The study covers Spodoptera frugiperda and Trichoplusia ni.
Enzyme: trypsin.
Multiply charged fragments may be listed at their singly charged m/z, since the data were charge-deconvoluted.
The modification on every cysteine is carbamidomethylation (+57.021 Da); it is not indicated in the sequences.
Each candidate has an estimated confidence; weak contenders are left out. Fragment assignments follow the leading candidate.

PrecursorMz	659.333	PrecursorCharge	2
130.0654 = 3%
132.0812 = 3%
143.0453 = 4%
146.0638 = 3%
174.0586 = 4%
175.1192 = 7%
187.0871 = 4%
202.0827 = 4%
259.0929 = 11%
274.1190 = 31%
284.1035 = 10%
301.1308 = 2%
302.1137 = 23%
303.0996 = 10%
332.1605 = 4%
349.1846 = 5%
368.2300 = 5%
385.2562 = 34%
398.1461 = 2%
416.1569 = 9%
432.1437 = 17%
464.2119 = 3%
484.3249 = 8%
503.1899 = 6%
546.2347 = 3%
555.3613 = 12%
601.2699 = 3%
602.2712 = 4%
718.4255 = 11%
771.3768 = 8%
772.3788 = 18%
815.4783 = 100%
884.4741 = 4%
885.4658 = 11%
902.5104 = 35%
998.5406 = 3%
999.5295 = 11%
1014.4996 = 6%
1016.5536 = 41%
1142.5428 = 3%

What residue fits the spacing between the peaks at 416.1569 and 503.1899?
For a gap of 87.0330, the match is serine (S), with residue mass 87.0320.

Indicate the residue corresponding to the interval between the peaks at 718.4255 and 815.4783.
The step is 97.0528; proline (P) has residue mass 97.0528 and matches it.

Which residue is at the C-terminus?
The residue is arginine (R).

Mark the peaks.
175.1192 -> y1+ +R, 385.2562 -> y3+ +PL, 484.3249 -> y4+ +V, 555.3613 -> y5+ +A, 718.4255 -> y6+ +Y, 815.4783 -> y7+ +P, 902.5104 -> y8+ +S, 1016.5536 -> y9+ +N, 302.1137 -> b2+ +DW, 416.1569 -> b3+ +N, 503.1899 -> b4+ +S, 368.2300 -> y3-NH3+, 998.5406 -> y9-H2O+, 999.5295 -> y9-NH3+, 284.1035 -> b2-H2O+, 398.1461 -> b3-H2O+, 274.1190 -> a2+, 202.0827 -> internal NS, 301.1308 -> internal WN, 332.1605 -> internal PYA

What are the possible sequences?
DWNSPYAVPLR
Confidence: 99%

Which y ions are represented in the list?
y1, y3, y4, y5, y6, y7, y8 and y9.

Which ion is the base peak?
m/z 815.4783 corresponds to y7+, i.e. the last 7 residues (PYAVPLR), charge 1+.

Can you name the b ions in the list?
b2, b3 and b4.

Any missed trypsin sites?
No, none.